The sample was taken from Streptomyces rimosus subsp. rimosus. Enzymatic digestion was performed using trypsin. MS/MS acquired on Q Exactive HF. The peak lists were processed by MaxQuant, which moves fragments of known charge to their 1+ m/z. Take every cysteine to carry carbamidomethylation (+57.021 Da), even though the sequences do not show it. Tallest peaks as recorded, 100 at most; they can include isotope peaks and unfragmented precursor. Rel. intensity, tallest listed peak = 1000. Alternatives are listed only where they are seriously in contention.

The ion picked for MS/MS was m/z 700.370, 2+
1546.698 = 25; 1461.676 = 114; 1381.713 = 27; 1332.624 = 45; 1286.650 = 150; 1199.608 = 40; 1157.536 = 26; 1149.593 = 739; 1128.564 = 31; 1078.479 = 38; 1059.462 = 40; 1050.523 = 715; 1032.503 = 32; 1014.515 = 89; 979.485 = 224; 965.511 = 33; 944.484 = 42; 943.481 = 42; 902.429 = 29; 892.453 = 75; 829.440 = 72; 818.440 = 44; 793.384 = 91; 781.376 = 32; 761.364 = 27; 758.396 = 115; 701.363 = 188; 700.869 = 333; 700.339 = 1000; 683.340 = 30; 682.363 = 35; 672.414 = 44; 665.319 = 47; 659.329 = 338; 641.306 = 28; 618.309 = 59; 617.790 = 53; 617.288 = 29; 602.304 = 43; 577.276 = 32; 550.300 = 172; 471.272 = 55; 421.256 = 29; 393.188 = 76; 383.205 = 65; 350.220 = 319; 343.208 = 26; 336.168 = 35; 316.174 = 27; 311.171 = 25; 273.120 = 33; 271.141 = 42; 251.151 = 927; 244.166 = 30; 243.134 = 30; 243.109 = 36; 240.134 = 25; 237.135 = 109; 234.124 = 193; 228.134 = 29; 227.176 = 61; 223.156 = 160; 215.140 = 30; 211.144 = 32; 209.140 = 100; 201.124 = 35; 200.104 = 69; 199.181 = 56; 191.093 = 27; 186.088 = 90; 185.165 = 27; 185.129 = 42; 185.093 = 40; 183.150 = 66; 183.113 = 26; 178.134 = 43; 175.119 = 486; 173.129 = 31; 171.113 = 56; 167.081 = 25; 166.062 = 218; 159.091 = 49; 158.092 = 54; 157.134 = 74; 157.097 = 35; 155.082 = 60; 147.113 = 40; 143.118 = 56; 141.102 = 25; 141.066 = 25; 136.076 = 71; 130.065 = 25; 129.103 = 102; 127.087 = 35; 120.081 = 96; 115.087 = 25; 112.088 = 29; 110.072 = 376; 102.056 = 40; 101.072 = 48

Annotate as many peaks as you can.
| m/z | ion |
|---|---|
| 101.072 | imm. Q |
| 110.072 | imm. H |
| 112.088 | imm. R-NH3 |
| 120.081 | imm. F |
| 143.118 | internal-VA-CO |
| 158.092 | y1-NH3 |
| 171.113 | internal-VA |
| 175.119 | y1 |
| 209.140 | internal-HV-CO |
| 223.156 | a2 |
| 228.134 | internal-VQ |
| 237.135 | internal-HV |
| 251.151 | b2 |
| 273.120 | y2-NH3 |
| 350.220 | b3 |
| 421.256 | b4 |
| 550.300 | y4 |
| 665.319 | y5 |
| 793.384 | y6 |
| 892.453 | y7 |
| 979.485 | y8 |
| 1032.503 | y9-H2O |
| 1050.523 | y9 |
| 1149.593 | y10 |
| 1286.650 | y11 |

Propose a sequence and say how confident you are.
LHVASVQDFIDR, 99%

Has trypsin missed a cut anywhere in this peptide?
The peptide contains none.

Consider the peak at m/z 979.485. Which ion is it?
m/z 979.485 is assigned as y8, that is, the last 8 residues (SVQDFIDR), charge 1+.

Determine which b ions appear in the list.
b2, b3 and b4.